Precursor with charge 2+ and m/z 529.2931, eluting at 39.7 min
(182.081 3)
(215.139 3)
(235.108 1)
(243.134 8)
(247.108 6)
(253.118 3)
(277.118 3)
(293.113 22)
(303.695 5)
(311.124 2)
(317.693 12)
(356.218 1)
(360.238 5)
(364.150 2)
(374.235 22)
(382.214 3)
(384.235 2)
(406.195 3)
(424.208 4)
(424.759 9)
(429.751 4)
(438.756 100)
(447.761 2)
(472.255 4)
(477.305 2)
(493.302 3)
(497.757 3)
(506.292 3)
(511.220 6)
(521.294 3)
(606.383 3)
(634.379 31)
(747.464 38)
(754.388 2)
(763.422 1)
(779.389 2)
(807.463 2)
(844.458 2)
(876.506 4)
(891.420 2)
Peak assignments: 182.081 -> y1 +Y, 311.124 -> y2 +E, 424.208 -> y3 +L, 844.458 -> y7, 384.235 -> b4, 521.294 -> b5 +H, 634.379 -> b6 +I, 317.693 -> b6++, 747.464 -> b7 +L, 374.235 -> b7++, 876.506 -> b8 +E, 438.756 -> b8++, 293.113 -> y2-H2O, 406.195 -> y3-H2O, 429.751 -> b8-H2O++, 493.302 -> a5, 606.383 -> a6, 215.139 -> internal LE-CO, 243.134 -> internal LE, 356.218 -> internal ILE
Assignment: GRLGHILEY
P(correct): 99%
Modified residues: none | Calculated monoisotopic mass: 1056.5716 Da | Precursor error: +0.0 ppm | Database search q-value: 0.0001 | Source protein: Kelch-like protein 7 (KLHL7, Q8IXQ5) | Position in protein: 540-548 | Species: Homo sapiens

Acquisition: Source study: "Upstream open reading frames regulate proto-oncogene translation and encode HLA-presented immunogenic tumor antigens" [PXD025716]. Species: Homo sapiens. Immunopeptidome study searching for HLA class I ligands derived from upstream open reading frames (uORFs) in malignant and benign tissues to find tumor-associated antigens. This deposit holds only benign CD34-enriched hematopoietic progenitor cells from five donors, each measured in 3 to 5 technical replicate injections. Sample details: material: CD34-enriched hematopoietic progenitor cells from mobilized blood; clinical group: benign (no hematological malignancy); extract: HLA class I peptides (W6/32 immunoaffinity); method: nano-LC-MS/MS, Orbitrap Fusion Lumos, CID, positive. The experiment did not involve protease digestion of the sample. Peptides were fragmented with CID.